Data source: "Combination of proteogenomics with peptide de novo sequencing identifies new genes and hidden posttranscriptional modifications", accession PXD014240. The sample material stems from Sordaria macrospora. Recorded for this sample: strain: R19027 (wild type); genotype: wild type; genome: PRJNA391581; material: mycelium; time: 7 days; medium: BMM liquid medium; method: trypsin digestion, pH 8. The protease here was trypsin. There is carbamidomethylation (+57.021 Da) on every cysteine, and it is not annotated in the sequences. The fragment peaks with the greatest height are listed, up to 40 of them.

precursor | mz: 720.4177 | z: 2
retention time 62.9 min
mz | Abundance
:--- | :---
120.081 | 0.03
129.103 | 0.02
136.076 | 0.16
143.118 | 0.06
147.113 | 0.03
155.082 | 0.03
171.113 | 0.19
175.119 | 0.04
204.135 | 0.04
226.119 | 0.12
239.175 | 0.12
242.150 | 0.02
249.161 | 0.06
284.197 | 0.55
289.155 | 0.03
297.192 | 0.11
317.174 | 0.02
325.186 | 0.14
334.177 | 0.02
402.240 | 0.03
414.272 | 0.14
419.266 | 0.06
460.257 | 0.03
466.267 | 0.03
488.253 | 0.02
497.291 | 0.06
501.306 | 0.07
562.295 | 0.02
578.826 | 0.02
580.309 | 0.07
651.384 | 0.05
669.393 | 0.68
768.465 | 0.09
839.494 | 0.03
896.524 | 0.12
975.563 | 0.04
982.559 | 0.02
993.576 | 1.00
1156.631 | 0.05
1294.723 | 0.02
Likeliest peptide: GLLYPGAVPASPIGK
How sure: almost certain
Modified residues: none; Share of listed intensity explained: 84%; Bonds covered: 11 of 14; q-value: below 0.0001; Species: Sordaria macrospora; Residues whose order the peaks leave open: G1-L2, P9-A10, P12-I13
What each peak is:
147.113: y1
204.135: y2
414.272: y4
501.306: y5
669.393: y7
768.465: y8
839.494: y9
896.524: y10
993.576: y11
497.291: y11^2+
1156.631: y12
578.826: y12^2+
171.113: b2
284.197: b3
129.103: y1-18
651.384: y7-18
975.563: y11-18
143.118: a2
155.082: PG internal
226.119: PGA internal
325.186: PGAV internal
466.267: PASPI internal
136.076: immonium Y